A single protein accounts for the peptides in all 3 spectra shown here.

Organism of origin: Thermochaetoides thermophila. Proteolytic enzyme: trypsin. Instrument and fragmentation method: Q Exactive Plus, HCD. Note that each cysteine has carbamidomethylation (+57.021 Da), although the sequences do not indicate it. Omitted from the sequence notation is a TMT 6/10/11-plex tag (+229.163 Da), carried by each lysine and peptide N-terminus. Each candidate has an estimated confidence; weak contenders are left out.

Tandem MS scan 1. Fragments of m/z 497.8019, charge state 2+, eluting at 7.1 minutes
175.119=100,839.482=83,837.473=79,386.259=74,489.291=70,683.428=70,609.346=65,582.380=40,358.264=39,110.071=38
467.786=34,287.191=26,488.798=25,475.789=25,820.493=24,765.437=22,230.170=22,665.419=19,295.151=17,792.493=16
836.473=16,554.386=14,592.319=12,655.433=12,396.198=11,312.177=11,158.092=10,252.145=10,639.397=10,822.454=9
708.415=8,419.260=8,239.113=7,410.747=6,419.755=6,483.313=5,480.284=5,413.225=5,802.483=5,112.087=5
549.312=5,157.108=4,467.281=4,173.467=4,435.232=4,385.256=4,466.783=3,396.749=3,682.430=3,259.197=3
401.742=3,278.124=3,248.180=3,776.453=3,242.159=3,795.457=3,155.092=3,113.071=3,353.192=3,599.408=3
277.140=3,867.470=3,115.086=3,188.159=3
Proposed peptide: GVPVTHR, probability 0.99
Matched peaks:
175.119=100 "y1",839.482=83 "unassigned",837.473=79 "unassigned",386.259=74 "b2",489.291=70 "prec-NH3 2+",683.428=70 "b5",609.346=65 "y5",582.380=40 "b4",358.264=39 "a2",110.071=38 "imm H"
467.786=34 "unassigned",287.191=26 "b1",488.798=25 "prec-H2O 2+",475.789=25 "unassigned",820.493=24 "b6",765.437=22 "unassigned",230.170=22 "whole tag",665.419=19 "b5-H2O",295.151=17 "y2-NH3",792.493=16 "a6"
836.473=16 "unassigned",554.386=14 "a4",592.319=12 "y5-NH3",655.433=12 "a5",396.198=11 "y3-NH3",312.177=11 "y2",158.092=10 "y1-NH3",252.145=10 "unassigned",639.397=10 "unassigned",822.454=9 "unassigned"
708.415=8 "y6",419.260=8 "unassigned",239.113=7 "internal TH",410.747=6 "b6 2+",419.755=6 "unassigned",483.313=5 "b3",480.284=5 "unassigned",413.225=5 "y3",802.483=5 "b6-H2O",112.087=5 "imm R-NH3"
549.312=5 "unassigned",157.108=4 "y1-H2O",467.281=4 "unassigned",173.467=4 "unassigned",435.232=4 "internal PVTH",385.256=4 "unassigned",466.783=3 "unassigned",396.749=3 "unassigned",682.430=3 "unassigned",259.197=3 "a1"
401.742=3 "b6-H2O 2+",278.124=3 "unassigned",248.180=3 "unassigned",776.453=3 "unassigned",242.159=3 "unassigned",795.457=3 "unassigned",155.092=3 "unassigned",113.071=3 "unassigned",353.192=3 "unassigned",599.408=3 "unassigned"
277.140=3 "unassigned",867.470=3 "unassigned",115.086=3 "unassigned",188.159=3 "unassigned"

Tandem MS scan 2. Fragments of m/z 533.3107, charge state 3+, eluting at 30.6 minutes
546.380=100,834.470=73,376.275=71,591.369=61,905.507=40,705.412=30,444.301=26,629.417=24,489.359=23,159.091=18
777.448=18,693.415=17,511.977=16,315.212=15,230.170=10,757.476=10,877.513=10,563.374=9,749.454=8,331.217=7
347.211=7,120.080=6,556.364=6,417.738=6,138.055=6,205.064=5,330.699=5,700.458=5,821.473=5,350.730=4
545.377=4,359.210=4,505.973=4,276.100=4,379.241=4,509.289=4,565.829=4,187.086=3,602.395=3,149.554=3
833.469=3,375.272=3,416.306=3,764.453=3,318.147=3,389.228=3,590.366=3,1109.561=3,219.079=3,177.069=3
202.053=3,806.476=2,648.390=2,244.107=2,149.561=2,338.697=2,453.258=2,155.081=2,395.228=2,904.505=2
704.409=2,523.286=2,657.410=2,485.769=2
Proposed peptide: TLFWGAM[Oxidation]GLK, probability 0.99
Matched peaks:
546.380=100 "y3",834.470=73 "b5",376.275=71 "y1",591.369=61 "b3",905.507=40 "b6",705.412=30 "unassigned",444.301=26 "b2",629.417=24 "y4-CH4SO",489.359=23 "y2",159.091=18 "imm W"
777.448=18 "b4",693.415=17 "y4",511.977=16 "prec-CH4SO 3+",315.212=15 "y4-CH4SO 2+",230.170=10 "whole tag",757.476=10 "y6-CH4SO",877.513=10 "a6",563.374=9 "a3",749.454=8 "a4",331.217=7 "b1"
347.211=7 "y4 2+",120.080=6 "imm F",556.364=6 "unassigned",417.738=6 "unassigned",138.055=6 "unassigned",205.064=5 "internal M[Oxidation]G",330.699=5 "unassigned",700.458=5 "y5-CH4SO",821.473=5 "y6",350.730=4 "unassigned"
545.377=4 "unassigned",359.210=4 "unassigned",505.973=4 "unassigned",276.100=4 "internal GAM[Oxidation]",379.241=4 "unassigned",509.289=4 "unassigned",565.829=4 "unassigned",187.086=3 "unassigned",602.395=3 "unassigned",149.554=3 "unassigned"
833.469=3 "unassigned",375.272=3 "unassigned",416.306=3 "a2",764.453=3 "y5",318.147=3 "internal M[Oxidation]GL",389.228=3 "unassigned",590.366=3 "unassigned",1109.561=3 "b8",219.079=3 "internal AM[Oxidation]",177.069=3 "internal M[Oxidation]G-CO"
202.053=3 "unassigned",806.476=2 "a5",648.390=2 "unassigned",244.107=2 "internal WG",149.561=2 "unassigned",338.697=2 "y4-NH3 2+",453.258=2 "unassigned",155.081=2 "unassigned",395.228=2 "unassigned",904.505=2 "unassigned"
704.409=2 "unassigned",523.286=2 "unassigned",657.410=2 "unassigned",485.769=2 "unassigned"

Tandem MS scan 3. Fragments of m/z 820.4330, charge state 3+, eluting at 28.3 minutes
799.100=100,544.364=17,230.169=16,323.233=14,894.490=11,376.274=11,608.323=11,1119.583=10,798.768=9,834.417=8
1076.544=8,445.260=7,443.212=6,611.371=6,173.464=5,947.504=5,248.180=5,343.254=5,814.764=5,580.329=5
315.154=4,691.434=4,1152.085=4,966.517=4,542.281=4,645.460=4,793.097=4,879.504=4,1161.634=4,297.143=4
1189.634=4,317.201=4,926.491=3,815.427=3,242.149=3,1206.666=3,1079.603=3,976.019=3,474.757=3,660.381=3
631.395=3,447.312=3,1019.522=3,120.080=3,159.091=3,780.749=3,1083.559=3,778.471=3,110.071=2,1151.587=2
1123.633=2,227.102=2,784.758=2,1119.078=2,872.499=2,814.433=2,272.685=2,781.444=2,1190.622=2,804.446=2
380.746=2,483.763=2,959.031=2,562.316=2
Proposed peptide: SQYPEIEIM[Oxidation]SFEDLRK, probability 0.99
Matched peaks:
799.100=100 "prec-CH4SO 3+",544.364=17 "unassigned",230.169=16 "whole tag",323.233=14 "y3 2+",894.490=11 "y13-CH4SO 2+",376.274=11 "y1",608.323=11 "b3",1119.583=10 "unassigned",798.768=9 "unassigned",834.417=8 "b5"
1076.544=8 "b7",445.260=7 "b2",443.212=6 "unassigned",611.371=6 "unassigned",173.464=5 "unassigned",947.504=5 "b6",248.180=5 "unassigned",343.254=5 "unassigned",814.764=5 "prec-NH3 3+",580.329=5 "a3"
315.154=4 "unassigned",691.434=4 "unassigned",1152.085=4 "unassigned",966.517=4 "unassigned",542.281=4 "unassigned",645.460=4 "y3",793.097=4 "unassigned",879.504=4 "unassigned",1161.634=4 "a8",297.143=4 "unassigned"
1189.634=4 "b8",317.201=4 "b1",926.491=3 "y13 2+",815.427=3 "unassigned",242.149=3 "unassigned",1206.666=3 "y8-CH4SO",1079.603=3 "unassigned",976.019=3 "unassigned",474.757=3 "unassigned",660.381=3 "unassigned"
631.395=3 "unassigned",447.312=3 "unassigned",1019.522=3 "unassigned",120.080=3 "imm F",159.091=3 "unassigned",780.749=3 "unassigned",1083.559=3 "unassigned",778.471=3 "unassigned",110.071=2 "unassigned",1151.587=2 "unassigned"
1123.633=2 "y7",227.102=2 "unassigned",784.758=2 "unassigned",1119.078=2 "unassigned",872.499=2 "y5-NH3",814.433=2 "prec-H2O 3+",272.685=2 "unassigned",781.444=2 "unassigned",1190.622=2 "unassigned",804.446=2 "unassigned"
380.746=2 "y4 2+",483.763=2 "unassigned",959.031=2 "unassigned",562.316=2 "y7 2+"

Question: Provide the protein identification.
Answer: AMP-dependent synthetase/ligase domain-containing protein (CTHT_0030170, G0S3P9, Chaetomium thermophilum).

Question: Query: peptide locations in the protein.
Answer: SQYPEIEIMSFEDLRK (229-244), GVPVTHR (276-282), TLFWGAMGLK (385-394).

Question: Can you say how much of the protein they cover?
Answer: Coverage 5% (33/694 residues).